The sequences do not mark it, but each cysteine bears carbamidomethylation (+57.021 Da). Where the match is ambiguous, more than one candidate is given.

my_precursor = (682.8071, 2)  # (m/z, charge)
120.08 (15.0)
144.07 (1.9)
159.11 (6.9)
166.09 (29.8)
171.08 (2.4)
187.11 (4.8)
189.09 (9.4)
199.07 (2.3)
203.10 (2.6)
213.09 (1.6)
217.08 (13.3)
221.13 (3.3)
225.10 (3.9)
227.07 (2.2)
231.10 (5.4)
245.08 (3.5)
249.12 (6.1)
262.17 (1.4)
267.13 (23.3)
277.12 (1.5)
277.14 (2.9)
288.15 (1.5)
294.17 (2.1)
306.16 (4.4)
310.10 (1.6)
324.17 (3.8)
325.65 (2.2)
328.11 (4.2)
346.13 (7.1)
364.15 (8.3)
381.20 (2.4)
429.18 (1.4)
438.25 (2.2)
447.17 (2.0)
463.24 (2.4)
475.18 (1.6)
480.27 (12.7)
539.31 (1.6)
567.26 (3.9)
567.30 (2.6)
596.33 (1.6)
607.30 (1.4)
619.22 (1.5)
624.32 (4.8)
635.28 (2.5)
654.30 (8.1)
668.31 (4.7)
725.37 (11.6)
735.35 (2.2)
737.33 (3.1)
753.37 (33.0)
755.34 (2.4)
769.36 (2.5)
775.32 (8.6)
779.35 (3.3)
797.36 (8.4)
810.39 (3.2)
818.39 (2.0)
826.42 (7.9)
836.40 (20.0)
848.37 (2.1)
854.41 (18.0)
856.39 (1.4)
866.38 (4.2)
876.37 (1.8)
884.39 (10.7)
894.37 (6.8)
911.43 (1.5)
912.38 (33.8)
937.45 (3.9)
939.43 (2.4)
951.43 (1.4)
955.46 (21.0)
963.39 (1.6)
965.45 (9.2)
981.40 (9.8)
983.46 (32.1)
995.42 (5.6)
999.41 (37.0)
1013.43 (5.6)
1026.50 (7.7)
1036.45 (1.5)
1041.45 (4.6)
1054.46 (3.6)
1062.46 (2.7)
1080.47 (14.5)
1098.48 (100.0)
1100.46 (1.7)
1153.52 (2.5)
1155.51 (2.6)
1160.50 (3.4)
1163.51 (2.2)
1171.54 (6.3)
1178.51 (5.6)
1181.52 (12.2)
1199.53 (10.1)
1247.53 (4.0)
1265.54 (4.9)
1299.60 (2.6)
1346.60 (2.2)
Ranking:
1. VSHRSGETEDTF 99%
Chemical formula: C56H85N17O23; Share of listed intensity explained: 68%; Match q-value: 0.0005; Peptide ends: one end was not made by the enzyme; Residues whose order the peaks leave open: none
Identified fragments: y1 +F at 166.09; y2 +T at 267.13; y9 at 1041.45; y10 +H at 1178.51; y11 +S at 1265.54; b2 +VS at 187.11; b3 +H at 324.17; b4 +R at 480.27; b5 +S at 567.30; b6 +G at 624.32; b7 +E at 753.37; b8 +T at 854.41; b9 +E at 983.46; b10 +D at 1098.48; b11 +T at 1199.53; y2-H2O at 249.12; y3-H2O at 364.15; y10-H2O at 1160.50; y11-H2O at 1247.53; b3-H2O at 306.16; b4-NH3 at 463.24; b6-NH3 at 607.30; b7-H2O at 735.35; b8-H2O at 836.40; b9-H2O at 965.45; b10-H2O at 1080.47; b11-H2O at 1181.52; a2 at 159.11; a5 at 539.31; a6 at 596.33; a7 at 725.37; a8 at 826.42; a9 at 955.46; a11 at 1171.54; int DT-CO at 189.09; int DT-H2O at 199.07; int ET-CO at 203.10; int ET-H2O at 213.09; int DT at 217.08; int SH at 225.10; int ED-H2O at 227.07; int ET at 231.10; int ED at 245.08; int HR at 294.17; int TED-H2O at 328.11; int TED at 346.13; int SHR at 381.20; int TEDT at 447.17; F immonium at 120.08

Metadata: The sample is from Caenorhabditis elegans. Experimental condition: strain: syp-4::ha(ie29); gfp::cosa-1(meIs8); genotype: HA-tagged SYP-4, GFP-tagged COSA-1; material: meiotic nuclei from germline; time: young adult (48 hours after L1); medium: peptone-enriched nematode growth medium with E. coli OP50; treatment: bait: anti-HA antibody (SYP-4::HA); extract: anti-HA immunoprecipitation, in-gel digestion. Digestion enzyme: chymotrypsin.